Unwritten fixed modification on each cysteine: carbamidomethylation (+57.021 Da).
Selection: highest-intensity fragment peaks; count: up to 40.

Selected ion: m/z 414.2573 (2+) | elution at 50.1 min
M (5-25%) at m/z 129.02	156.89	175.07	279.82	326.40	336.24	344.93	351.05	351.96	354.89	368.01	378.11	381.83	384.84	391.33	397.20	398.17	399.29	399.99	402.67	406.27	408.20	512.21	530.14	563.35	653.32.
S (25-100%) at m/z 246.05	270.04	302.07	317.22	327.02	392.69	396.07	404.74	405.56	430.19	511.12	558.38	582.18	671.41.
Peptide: (carb)-LIQIAAR
Reliability: 80%
Other contenders: (carb)-ILQLAAR, probability 5%
The I/L forms fit the peaks equally well.
Ions assigned for the first candidate: 129.02 a1, 156.89 b1, 175.07 y1, 246.05 y2, 270.04 b2, 279.82 y5²⁺, 317.22 y3, 336.24 y6²⁺, 405.56 prec-H2O²⁺, 430.19 y4, 511.12 b4, 512.21 b4 iso1, 558.38 y5, 582.18 b5, 653.32 b6, 671.41 y6

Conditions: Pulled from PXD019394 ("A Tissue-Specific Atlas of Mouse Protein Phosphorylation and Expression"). The biological material was derived from Mus musculus. Sample conditions: run type: fraction series; material: testis; extract: phosphopeptides, SCX-IMAC enrichment; fraction: 3. The protease used was trypsin. The mass spectrometer used was LTQ Orbitrap, with CID as the fragmentation method. Low-resolution MS/MS; allow 0.5 m/z on fragment masses.